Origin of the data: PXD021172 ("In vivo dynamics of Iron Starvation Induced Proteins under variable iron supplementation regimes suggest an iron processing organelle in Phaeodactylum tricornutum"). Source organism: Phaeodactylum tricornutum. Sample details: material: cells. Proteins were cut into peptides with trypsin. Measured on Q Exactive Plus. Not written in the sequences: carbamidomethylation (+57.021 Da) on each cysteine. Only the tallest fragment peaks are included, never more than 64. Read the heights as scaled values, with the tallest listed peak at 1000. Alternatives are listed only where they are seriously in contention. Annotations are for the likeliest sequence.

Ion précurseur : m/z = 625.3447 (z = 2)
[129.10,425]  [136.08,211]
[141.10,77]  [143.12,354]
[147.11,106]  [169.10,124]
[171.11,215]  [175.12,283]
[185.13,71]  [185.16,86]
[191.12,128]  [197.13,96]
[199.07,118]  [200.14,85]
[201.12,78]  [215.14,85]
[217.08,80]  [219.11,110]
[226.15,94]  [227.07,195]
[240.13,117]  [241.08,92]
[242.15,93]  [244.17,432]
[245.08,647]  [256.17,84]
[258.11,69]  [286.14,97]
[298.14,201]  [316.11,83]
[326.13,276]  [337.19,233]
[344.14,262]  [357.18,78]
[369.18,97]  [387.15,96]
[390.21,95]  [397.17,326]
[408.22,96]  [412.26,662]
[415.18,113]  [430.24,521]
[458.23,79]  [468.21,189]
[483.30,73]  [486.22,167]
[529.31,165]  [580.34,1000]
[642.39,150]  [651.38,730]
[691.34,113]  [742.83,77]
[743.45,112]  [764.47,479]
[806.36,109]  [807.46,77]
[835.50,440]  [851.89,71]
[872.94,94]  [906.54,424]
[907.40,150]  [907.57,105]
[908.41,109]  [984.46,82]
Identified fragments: y1 = 147.11, y2 = 244.17, y4 = 412.26, y6 = 580.34, y7 = 651.38, y8 = 764.47, y9 = 835.50, y10 = 906.54, b2 = 245.08, b3 = 344.14, b4 = 415.18, b5 = 486.22, y1-18 = 129.10, y2-18 = 226.15, b2-18 = 227.07, b3-18 = 326.13, b4-18 = 397.17, b5-18 = 468.21, a2 = 217.08, a5 = 458.23, int. AP-28 = 141.10, int. VA-28 = 143.12, int. AP = 169.10, int. VA = 171.11, int. AL = 185.13, int. APA = 240.13, int. VAA = 242.15, int. AAL = 256.17, int. DVA = 286.14, int. APAP = 337.19, int. DVAA = 357.18
Call: EDVAALAPAPAPK (confidence 99%)
Mods: none; Calculated mass: 1248.6714 Da; Mass error: +2.8 ppm; Intensity explained: 68%; Backbone bonds with an ion: 9 of 12; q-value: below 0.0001; Organism: Phaeodactylum tricornutum; Observed mass: 1248.675 Da; Residues whose order the peaks leave open: E1-D2, P8-A9, P10-A11